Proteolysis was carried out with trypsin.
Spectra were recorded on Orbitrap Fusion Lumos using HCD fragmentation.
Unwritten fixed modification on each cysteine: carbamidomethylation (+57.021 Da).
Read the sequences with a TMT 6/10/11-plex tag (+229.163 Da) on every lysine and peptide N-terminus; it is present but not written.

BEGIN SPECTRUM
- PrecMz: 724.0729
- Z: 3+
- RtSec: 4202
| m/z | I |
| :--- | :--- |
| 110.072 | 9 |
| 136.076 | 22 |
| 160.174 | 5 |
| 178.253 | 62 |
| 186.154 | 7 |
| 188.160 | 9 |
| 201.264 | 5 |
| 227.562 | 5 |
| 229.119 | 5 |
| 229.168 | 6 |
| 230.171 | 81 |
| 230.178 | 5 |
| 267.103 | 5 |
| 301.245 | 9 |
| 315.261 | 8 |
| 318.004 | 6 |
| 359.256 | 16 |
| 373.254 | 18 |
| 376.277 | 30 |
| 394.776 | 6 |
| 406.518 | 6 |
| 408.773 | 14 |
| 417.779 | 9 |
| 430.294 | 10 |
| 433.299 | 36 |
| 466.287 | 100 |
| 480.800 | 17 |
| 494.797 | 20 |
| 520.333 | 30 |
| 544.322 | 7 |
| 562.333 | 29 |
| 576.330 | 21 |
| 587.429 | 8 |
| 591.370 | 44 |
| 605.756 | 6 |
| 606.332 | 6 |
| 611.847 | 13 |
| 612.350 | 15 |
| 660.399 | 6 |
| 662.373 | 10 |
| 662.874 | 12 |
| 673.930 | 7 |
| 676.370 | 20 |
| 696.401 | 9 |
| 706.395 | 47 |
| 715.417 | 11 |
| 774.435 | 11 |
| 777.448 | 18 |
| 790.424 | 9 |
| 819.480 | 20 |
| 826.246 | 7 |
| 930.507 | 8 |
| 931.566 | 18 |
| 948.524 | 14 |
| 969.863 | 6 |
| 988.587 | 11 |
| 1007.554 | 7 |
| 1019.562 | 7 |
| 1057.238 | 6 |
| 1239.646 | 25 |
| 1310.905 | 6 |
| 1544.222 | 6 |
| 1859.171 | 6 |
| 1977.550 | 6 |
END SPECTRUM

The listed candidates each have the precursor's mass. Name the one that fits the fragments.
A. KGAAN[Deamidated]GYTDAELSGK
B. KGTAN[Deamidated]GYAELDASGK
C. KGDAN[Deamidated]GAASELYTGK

B. Count the b and y ions that match: 6 for A, 20 for B and 3 for C.

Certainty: 99%
Fragment assignments: {"136.076": "Y immonium", "229.119": "internal-LD", "230.171": "tag ion", "373.254": "b3++", "376.277": "y1", "408.773": "b4++", "433.299": "y2", "466.287": "b5++", "494.797": "b6++", "520.333": "y3", "576.330": "b7++", "587.429": "b1", "591.370": "y4", "611.847": "b8++", "612.350": "b8++ isotope", "676.370": "b9++", "706.395": "y5", "790.424": "b11++", "819.480": "y6", "930.507": "y7-H2O", "931.566": "b5", "948.524": "y7", "988.587": "b6", "1019.562": "y8", "1239.646": "y10"}